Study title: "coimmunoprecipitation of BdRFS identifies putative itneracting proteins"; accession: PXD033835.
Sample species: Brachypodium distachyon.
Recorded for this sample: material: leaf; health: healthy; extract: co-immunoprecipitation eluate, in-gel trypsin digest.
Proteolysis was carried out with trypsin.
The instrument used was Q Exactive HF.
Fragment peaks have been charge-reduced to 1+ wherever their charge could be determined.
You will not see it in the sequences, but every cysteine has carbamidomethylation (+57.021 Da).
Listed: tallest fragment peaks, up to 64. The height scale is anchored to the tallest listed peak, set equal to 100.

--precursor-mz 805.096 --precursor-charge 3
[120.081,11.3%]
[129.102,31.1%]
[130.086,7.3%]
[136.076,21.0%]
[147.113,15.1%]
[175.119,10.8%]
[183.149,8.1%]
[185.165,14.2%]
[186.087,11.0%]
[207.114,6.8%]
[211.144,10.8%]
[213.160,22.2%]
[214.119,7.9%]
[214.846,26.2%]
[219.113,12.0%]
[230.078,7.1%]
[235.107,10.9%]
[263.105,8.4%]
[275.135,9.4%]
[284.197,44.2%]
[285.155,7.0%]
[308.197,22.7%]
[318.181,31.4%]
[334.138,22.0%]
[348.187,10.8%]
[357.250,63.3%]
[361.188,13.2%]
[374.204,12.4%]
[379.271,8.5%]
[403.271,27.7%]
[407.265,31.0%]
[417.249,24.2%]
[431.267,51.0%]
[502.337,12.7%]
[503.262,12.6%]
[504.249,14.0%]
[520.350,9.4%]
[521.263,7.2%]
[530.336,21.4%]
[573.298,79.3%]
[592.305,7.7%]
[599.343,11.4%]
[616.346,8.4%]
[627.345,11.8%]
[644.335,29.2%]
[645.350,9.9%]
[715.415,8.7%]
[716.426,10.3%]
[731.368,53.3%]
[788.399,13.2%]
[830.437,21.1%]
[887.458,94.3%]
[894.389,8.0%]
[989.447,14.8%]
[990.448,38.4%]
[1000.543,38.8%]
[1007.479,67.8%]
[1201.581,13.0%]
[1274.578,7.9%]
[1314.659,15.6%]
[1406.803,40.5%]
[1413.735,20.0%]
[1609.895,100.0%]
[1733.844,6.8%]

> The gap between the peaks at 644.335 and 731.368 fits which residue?
The gap amounts to 87.033; the matching residue is serine (S) at residue mass 87.032.

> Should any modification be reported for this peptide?
Nope.

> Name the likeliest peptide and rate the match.
SKYNQGSEIPPLVIGVSAPQGSGK
Reliability: 0.99

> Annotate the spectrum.
ion	m/z
y1-H2O	129.10
y1-NH3	130.09
imm. Y	136.08
y1	147.11
internal IP-CO	183.15
internal LV-CO	185.17
internal QG	186.09
internal IP	211.14
internal LV	213.16
internal IPP	308.20
y4	348.19
b3-H2O	361.19
internal PPLV	407.27
internal PPLVI	520.35
y6	573.30
y7	644.34
y8	731.37
y9	830.44
y10	887.46
b8	894.39
b9-NH3	990.45
y11	1000.54
b9	1007.48
b11	1201.58
b12	1314.66
y15	1406.80
b13	1413.74

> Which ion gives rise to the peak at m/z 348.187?
The identity of the m/z 348.187 peak is y4: the last 4 residues (GSGK), charge 1+.

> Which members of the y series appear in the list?
y1, y4, y6, y7, y8, y9, y10, y11 and y15.

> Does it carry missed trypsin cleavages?
No cut occurred after K2, so the count is 1.